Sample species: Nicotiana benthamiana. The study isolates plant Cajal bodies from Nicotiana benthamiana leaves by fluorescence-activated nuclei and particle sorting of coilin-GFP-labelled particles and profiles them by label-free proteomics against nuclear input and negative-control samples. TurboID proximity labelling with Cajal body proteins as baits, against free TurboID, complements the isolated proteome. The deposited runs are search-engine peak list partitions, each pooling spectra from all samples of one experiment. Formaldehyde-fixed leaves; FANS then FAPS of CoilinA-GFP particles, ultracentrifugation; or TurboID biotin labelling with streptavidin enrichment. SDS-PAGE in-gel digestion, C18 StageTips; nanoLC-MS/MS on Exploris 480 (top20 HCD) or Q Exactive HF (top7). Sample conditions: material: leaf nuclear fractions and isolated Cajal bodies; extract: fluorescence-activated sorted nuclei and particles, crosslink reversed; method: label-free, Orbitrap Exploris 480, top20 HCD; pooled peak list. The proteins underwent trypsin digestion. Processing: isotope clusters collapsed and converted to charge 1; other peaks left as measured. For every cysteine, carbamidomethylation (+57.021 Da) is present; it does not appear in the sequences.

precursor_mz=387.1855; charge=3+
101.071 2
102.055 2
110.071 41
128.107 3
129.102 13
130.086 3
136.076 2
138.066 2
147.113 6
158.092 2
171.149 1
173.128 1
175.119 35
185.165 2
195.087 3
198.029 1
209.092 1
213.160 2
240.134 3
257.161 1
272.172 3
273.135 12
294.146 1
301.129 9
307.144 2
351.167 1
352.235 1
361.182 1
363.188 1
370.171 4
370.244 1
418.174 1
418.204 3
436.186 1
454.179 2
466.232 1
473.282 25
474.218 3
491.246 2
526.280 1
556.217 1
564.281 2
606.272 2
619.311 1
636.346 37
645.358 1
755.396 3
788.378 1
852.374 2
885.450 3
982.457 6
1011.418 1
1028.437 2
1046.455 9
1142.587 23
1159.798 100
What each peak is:
- 147.113: y1
- 363.188: y3
- 491.246: y4
- 606.272: y5
- 852.374: y7
- 1046.455: y9
- 129.102: y1-H2O
- 130.086: y1-NH3
- 474.218: y4-NH3
- 788.378: y7-CH4SO
- 418.174: y7-NH3^2
- 982.457: y9-CH4SO
- 1028.437: y9-H2O
- 101.071: imm Q
- 102.055: imm E
- 110.071: imm H
Likeliest peptide: IGHM(+15.99)VDQSEK, 50%; or LGHM(+15.99)VDQSEK, 50%
Neutral mass: 1158.535 Da